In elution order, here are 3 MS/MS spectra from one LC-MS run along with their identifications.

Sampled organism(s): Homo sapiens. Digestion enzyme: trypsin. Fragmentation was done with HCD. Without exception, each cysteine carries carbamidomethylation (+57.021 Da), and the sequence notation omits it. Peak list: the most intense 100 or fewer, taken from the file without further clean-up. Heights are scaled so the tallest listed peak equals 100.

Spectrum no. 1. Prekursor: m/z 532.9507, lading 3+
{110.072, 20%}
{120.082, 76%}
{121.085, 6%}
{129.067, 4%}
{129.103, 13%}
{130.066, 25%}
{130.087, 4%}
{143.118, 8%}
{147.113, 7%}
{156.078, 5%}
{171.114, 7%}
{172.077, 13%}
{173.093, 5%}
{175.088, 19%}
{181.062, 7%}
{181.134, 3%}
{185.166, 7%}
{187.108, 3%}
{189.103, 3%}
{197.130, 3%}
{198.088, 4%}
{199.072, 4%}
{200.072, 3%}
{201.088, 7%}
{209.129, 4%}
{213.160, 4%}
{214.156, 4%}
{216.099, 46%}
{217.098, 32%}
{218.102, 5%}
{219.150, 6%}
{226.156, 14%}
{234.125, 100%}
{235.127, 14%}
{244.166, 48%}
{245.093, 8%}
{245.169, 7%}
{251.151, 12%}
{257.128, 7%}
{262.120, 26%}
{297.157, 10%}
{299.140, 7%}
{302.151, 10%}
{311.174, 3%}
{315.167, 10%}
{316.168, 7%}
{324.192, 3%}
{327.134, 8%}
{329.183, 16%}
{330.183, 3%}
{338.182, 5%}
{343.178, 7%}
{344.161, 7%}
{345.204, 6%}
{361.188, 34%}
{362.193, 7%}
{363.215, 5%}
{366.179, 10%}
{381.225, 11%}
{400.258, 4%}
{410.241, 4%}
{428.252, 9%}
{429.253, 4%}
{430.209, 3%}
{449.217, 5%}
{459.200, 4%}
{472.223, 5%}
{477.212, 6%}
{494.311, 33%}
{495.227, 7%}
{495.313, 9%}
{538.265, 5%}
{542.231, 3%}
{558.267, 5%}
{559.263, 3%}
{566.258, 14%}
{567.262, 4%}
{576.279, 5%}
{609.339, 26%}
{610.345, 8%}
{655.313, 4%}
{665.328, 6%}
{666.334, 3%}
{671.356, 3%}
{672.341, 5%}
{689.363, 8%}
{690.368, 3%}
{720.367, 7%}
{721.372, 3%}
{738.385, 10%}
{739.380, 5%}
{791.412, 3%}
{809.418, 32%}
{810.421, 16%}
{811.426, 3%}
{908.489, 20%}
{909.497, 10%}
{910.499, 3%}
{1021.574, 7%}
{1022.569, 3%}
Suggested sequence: NFVSQIVAEN(+0.98)LHPK
Estimated confidence: 99%
Intensity explained: 74%
Organism: Homo sapiens
Order not shown by the fragments: N1-F2, S4-Q5
Ion assignments:
147.113 y(1)
244.166 y(2)
381.225 y(3)
494.311 y(4)
609.339 y(5)
738.385 y(6)
809.418 y(7)
908.489 y(8)
1021.574 y(9)
262.120 b(2)
361.188 b(3)
576.279 b(5)
689.363 b(6)
129.103 y(1)-H2O
130.087 y(1)-NH3
226.156 y(2)-H2O
363.215 y(3)-H2O
720.367 y(6)-H2O
791.412 y(7)-H2O
245.093 b(2)-NH3
343.178 b(3)-H2O
344.161 b(3)-NH3
430.209 b(4)-H2O
558.267 b(5)-H2O
671.356 b(6)-H2O
672.341 b(6)-NH3
234.125 a(2)
143.118 internal-VA-CO
171.114 internal-VA
173.093 internal-AE-CO
185.166 internal-IV-CO
187.108 internal-VS
198.088 internal-SQ-H2O
201.088 internal-AE
213.160 internal-IV
216.099 internal-SQ
251.151 internal-LH
297.157 internal-VSQ-H2O
311.174 internal-SQI-H2O
315.167 internal-VSQ
329.183 internal-SQI
366.179 internal-N(+0.98)LH
428.252 internal-VSQI
110.072 immonium H
120.082 immonium F
121.085 immonium F+i
235.127 a(2)+i
245.169 y(2)+i
330.183 internal-SQI+i
362.193 b(3)+i
429.253 internal-VSQI+i
495.313 y(4)+i
610.345 y(5)+i
690.368 b(6)+i
721.372 y(6)-H2O+i
810.421 y(7)+i
811.426 y(7)+2i
909.497 y(8)+i
910.499 y(8)+2i

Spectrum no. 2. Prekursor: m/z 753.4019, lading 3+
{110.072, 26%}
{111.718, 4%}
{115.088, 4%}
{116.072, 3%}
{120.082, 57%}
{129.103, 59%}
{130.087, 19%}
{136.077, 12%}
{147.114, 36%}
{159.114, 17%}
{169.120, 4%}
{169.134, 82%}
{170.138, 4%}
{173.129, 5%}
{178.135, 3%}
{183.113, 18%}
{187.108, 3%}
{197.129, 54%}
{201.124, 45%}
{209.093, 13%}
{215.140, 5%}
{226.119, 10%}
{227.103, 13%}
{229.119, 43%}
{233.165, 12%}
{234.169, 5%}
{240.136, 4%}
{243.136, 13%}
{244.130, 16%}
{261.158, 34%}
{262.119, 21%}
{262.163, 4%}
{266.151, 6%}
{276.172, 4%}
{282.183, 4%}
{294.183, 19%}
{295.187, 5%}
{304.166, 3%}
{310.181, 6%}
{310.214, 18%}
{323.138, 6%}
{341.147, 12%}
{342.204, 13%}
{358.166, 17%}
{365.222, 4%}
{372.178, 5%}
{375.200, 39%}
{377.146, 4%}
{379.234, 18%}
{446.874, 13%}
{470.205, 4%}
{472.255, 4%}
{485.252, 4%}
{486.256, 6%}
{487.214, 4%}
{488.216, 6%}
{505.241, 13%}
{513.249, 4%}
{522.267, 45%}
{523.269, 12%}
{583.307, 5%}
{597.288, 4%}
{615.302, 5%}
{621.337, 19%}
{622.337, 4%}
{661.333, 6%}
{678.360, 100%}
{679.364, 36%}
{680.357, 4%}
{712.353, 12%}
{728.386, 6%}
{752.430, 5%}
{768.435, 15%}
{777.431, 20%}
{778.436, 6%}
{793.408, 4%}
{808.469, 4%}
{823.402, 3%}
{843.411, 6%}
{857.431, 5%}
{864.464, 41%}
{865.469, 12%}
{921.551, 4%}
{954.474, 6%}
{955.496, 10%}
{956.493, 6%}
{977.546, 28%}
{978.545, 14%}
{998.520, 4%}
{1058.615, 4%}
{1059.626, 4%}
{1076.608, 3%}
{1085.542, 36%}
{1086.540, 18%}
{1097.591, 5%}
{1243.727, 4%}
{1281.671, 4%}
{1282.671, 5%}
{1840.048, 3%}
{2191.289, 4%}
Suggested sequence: EDIQ(+0.98)LKDLEPVLSVGVFNNK
Estimated confidence: 95%
Intensity explained: 76%
Organism: Homo sapiens
Order not shown by the fragments: E1-I3, L5-K6, L8-E9
Ion assignments:
147.114 y(1)
261.158 y(2)
375.200 y(3)
522.267 y(4)
621.337 y(5)
678.360 y(6)
777.431 y(7)
864.464 y(8)
977.546 y(9)
1076.608 y(10)
358.166 b(3)
487.214 b(4)
728.386 b(6)
843.411 b(7)
1085.542 b(9)
1281.671 b(11)
129.103 y(1)-H2O
130.087 y(1)-NH3
244.130 y(2)-NH3
505.241 y(4)-NH3
661.333 y(6)-NH3
1058.615 y(10)-H2O
159.114 internal-SV-CO
169.134 internal-PV-CO
173.129 internal-LS-CO
183.113 internal-LS-H2O
187.108 internal-SV
197.129 internal-PV
201.124 internal-LS
209.093 internal-EP-H2O
215.140 internal-IQ(+0.98)-CO
227.103 internal-EP
229.119 internal-DI
243.136 internal-IQ(+0.98)
262.119 internal-FN
304.166 internal-GVF
310.214 internal-PVL
486.256 internal-Q(+0.98)LKD
120.082 immonium F
170.138 internal-PV-CO+i
262.163 y(2)+i
523.269 y(4)+i
622.337 y(5)+i
679.364 y(6)+i
778.436 y(7)+i
865.469 y(8)+i
978.545 y(9)+i
1059.626 y(10)-H2O+i
1086.540 b(9)+i
1282.671 b(11)+i

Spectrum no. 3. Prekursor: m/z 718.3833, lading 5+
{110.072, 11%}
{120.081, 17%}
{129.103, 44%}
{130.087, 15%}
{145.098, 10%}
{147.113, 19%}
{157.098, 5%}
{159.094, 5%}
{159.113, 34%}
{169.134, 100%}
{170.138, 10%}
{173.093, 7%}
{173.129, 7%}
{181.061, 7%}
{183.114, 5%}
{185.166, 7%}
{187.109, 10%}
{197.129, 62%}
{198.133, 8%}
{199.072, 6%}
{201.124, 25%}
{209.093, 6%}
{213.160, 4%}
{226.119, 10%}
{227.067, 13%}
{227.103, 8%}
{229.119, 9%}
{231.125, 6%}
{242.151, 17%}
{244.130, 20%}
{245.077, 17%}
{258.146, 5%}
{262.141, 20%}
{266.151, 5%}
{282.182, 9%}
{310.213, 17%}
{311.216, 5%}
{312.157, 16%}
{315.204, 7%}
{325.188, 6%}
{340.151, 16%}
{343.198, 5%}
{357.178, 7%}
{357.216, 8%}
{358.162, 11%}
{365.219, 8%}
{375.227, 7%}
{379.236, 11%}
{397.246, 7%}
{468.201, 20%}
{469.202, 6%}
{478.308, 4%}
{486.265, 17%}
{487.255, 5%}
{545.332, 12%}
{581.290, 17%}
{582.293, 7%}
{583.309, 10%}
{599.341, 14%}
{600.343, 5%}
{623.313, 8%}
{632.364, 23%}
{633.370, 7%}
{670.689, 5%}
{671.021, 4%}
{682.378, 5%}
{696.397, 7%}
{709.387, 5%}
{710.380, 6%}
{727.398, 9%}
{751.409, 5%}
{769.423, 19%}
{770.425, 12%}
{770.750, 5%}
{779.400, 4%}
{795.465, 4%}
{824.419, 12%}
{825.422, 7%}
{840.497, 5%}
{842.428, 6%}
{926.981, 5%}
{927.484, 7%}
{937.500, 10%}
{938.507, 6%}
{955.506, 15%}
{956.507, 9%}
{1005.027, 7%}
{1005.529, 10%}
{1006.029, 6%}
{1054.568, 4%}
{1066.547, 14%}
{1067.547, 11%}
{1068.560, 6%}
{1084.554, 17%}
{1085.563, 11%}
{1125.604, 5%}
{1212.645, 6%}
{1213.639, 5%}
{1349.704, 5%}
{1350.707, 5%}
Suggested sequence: EDIQLKDLEPVLSVGVFNNKHSGLWHSGLIDK
Estimated confidence: 99%
Intensity explained: 81%
Organism: Homo sapiens
Order not shown by the fragments: E1-D2, Q4-K6, P10-S13, G15-V16, F17-K20, G23-W25, G28-L29
Ion assignments:
147.113 y(1)
262.141 y(2)
375.227 y(3)
545.332 y(5)
632.364 y(6)
769.423 y(7)
1125.604 y(10)
1212.645 y(11)
1349.704 y(12)
926.981 y(16)(2+)
1005.027 y(18)(2+)
1054.568 y(19)(2+)
245.077 b(2)
358.162 b(3)
727.398 b(6)
842.428 b(7)
955.506 b(8)
1084.554 b(9)
129.103 y(1)-H2O
130.087 y(1)-NH3
244.130 y(2)-H2O
357.216 y(3)-H2O
751.409 y(7)-H2O
227.067 b(2)-H2O
340.151 b(3)-H2O
581.290 b(5)-H2O
709.387 b(6)-H2O
710.380 b(6)-NH3
824.419 b(7)-H2O
937.500 b(8)-H2O
1066.547 b(9)-H2O
157.098 internal-VG
159.113 internal-SV-CO
169.134 internal-PV-CO
173.129 internal-LS-CO
183.114 internal-LS-H2O
185.166 internal-VL-CO
187.109 internal-SV
197.129 internal-PV
201.124 internal-LS
209.093 internal-EP-H2O
213.160 internal-VL
227.103 internal-EP
229.119 internal-DI
242.151 internal-IQ
258.146 internal-SGL
310.213 internal-PVL
343.198 internal-SVGV
357.178 internal-DIQ
397.246 internal-PVLS
468.201 internal-WHSG
110.072 immonium H
120.081 immonium F
159.094 immonium W
170.138 internal-PV-CO+i
198.133 internal-PV+i
311.216 internal-PVL+i
469.202 internal-WHSG+i
582.293 b(5)-H2O+i
633.370 y(6)+i
770.425 y(7)+i
825.422 b(7)-H2O+i
927.484 y(16)(2+)+i
938.507 b(8)-H2O+i
956.507 b(8)+i
1005.529 y(18)(2+)+i
1006.029 y(18)(2+)+2i
1067.547 b(9)-H2O+i
1085.563 b(9)+i
1213.639 y(11)+i
1350.707 y(12)+i